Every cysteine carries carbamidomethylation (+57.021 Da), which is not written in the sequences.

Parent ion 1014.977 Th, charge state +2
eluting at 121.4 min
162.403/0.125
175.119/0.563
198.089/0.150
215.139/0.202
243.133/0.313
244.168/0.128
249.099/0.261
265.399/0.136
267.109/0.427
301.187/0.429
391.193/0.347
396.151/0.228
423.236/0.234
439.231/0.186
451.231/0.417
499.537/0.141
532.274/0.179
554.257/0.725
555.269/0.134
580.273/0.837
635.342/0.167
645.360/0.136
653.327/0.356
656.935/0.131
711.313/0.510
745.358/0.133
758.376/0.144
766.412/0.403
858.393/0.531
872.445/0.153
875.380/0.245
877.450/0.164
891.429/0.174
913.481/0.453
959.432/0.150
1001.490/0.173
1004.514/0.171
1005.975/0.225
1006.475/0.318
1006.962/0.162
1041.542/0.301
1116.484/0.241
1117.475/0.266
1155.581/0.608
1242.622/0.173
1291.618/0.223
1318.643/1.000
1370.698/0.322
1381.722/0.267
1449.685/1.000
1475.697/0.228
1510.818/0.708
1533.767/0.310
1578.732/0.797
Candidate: LAEHEMYNQFLVYTDR, near certain, 99%
Elemental formula: C91H133N23O28S | Calculated monoisotopic mass: 2027.9411 Da | Share of listed intensity explained: 63% | Bonds covered: 12 of 15 | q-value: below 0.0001 | Neutral mass: 2027.939 Da | Residues whose order the peaks leave open: L1-E3, T14-D15
Matched peaks:
162.403/0.125 "n/a"
175.119/0.563 "y1"
198.089/0.150 "n/a"
215.139/0.202 "n/a"
243.133/0.313 "n/a"
244.168/0.128 "n/a"
249.099/0.261 "int. EH-H2O"
265.399/0.136 "n/a"
267.109/0.427 "int. EH"
301.187/0.429 "n/a"
391.193/0.347 "y3"
396.151/0.228 "int. EHE"
423.236/0.234 "a4"
439.231/0.186 "n/a"
451.231/0.417 "b4"
499.537/0.141 "n/a"
532.274/0.179 "n/a"
554.257/0.725 "y4"
555.269/0.134 "n/a"
580.273/0.837 "b5"
635.342/0.167 "n/a"
645.360/0.136 "n/a"
653.327/0.356 "y5"
656.935/0.131 "n/a"
711.313/0.510 "b6"
745.358/0.133 "n/a"
758.376/0.144 "n/a"
766.412/0.403 "y6"
858.393/0.531 "y13^2+"
872.445/0.153 "n/a"
875.380/0.245 "n/a"
877.450/0.164 "n/a"
891.429/0.174 "n/a"
913.481/0.453 "y7"
959.432/0.150 "n/a"
1001.490/0.173 "n/a"
1004.514/0.171 "n/a"
1005.975/0.225 "precursor-H2O^2+"
1006.475/0.318 "precursor-NH3^2+"
1006.962/0.162 "n/a"
1041.542/0.301 "y8"
1116.484/0.241 "b9"
1117.475/0.266 "n/a"
1155.581/0.608 "y9"
1242.622/0.173 "n/a"
1291.618/0.223 "n/a"
1318.643/1.000 "y10"
1370.698/0.322 "n/a"
1381.722/0.267 "n/a"
1449.685/1.000 "y11"
1475.697/0.228 "b12"
1510.818/0.708 "n/a"
1533.767/0.310 "n/a"
1578.732/0.797 "y12"

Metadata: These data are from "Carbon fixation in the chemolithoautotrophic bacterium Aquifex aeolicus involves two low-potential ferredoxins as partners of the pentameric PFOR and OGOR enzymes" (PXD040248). This sample is of Aquifex aeolicus origin. Recorded for this sample: strain: VF5; material: cells; medium: SME mineral medium with thiosulfate under H2/CO2; time: late exponential phase; extract: total protein extract (5% SDS), S-Trap digestion. Proteins were digested with trypsin. Fragmentation by HCD; spectra measured on Q Exactive.